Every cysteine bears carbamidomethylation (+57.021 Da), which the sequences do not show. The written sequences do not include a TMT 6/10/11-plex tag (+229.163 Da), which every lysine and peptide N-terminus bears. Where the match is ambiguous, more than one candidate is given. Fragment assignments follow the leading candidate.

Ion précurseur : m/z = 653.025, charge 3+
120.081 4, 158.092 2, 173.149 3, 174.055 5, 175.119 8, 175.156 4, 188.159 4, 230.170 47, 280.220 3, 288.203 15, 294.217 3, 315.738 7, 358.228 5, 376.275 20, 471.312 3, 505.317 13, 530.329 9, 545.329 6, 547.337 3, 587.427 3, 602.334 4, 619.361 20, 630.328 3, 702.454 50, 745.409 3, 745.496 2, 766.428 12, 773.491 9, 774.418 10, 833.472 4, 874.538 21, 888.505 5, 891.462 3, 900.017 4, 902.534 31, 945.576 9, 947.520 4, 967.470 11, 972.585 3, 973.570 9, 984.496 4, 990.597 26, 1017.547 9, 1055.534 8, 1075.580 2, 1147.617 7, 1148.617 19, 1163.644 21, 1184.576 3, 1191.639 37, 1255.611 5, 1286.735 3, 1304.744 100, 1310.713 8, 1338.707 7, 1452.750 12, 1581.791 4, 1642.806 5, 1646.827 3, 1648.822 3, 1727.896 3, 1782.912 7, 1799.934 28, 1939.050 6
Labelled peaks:
mz,ion
120.08,immonium F
230.17,cleaved tag
294.22,b(1)++
376.28,y(1)
505.32,y(2)
587.43,b(1)
602.33,y(3)-NH3
619.36,y(3)
702.45,b(2)
745.50,a(3)
766.43,y(4)
773.49,b(3)
874.54,a(4)
902.53,b(4)
945.58,a(5)
967.47,y(5)-NH3
973.57,b(5)
984.50,y(5)
1055.53,y(6)
1163.64,a(6)
1184.58,y(7)
1191.64,b(6)
1255.61,y(8)
1310.71,a(7)
1338.71,b(7)
1452.75,b(8)
1581.79,b(9)
Sequences that fit:
* KDAEAW(+31.99)FNEK (90%)
Formula: C80[13C]12H140N17[15N]3O26
Theoretical neutral mass: 1956.0561 Da
Matched intensity: 53%
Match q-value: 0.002
Protein match: Keratin, type I cytoskeletal 10 (KRT10, P13645)
Location: 334-343
Protein's organism: Homo sapiens
Order not shown by the fragments: none

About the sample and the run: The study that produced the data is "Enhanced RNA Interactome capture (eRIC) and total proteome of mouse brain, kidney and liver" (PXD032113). Species: Mus musculus. Sample details: strain: C57BL/6J; genotype: wild type. Protease used: trypsin. Measurements were performed with Orbitrap Fusion Lumos as the instrument.